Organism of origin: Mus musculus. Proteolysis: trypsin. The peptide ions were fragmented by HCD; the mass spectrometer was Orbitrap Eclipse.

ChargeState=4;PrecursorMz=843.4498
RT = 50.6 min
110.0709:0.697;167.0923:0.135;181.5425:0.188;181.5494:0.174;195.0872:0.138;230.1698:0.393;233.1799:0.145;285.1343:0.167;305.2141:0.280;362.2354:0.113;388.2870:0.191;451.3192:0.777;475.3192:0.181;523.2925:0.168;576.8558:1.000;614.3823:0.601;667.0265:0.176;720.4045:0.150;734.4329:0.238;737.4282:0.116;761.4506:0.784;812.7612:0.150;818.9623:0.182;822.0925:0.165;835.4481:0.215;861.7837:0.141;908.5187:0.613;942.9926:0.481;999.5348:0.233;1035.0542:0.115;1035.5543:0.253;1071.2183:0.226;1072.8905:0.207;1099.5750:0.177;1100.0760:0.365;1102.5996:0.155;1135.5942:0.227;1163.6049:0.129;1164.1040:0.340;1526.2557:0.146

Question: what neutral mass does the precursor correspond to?
From (m/z − 1.00728) × 4 we get 3369.770 Da.

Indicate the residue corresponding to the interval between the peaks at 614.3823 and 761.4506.
Gap of 147.0683 observed, consistent with residue mass 147.0684 for phenylalanine (F).

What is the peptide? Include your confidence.
(+304.21)-GIGGMK(+304.21)PSMSDTNLAEAGHFFYK(+304.21) (confidence 0.99)

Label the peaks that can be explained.
576.8558 b6^2, 761.4506 y3, 451.3192 y1, 110.0709 immonium H, 908.5187 y4, 614.3823 y2, 942.9926 b13^2, 1100.0760 b16^2 13C, 1164.1040 b18^2 13C, 305.2141 tag ion, 1035.5543 b15^2 13C, 999.5348 b14^2, 835.4481 b11^2, 475.3192 b2, 1099.5750 b16^2, 523.2925 y5^2, 285.1343 HF internal, 1102.5996 y6, 720.4045 b5, 195.0872 GH internal, 167.0923 GH-CO internal, 1163.6049 b18^2, 1035.0542 b15^2, 362.2354 b1

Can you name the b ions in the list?
b1, b2, b5, b6, b11, b13, b14, b15, b16 and b18.

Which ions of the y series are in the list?
y1, y2, y3, y4, y5 and y6.

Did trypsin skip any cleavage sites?
There are none.

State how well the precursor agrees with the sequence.
The m/z calculates to 843.4491, so the error is +0.9 ppm.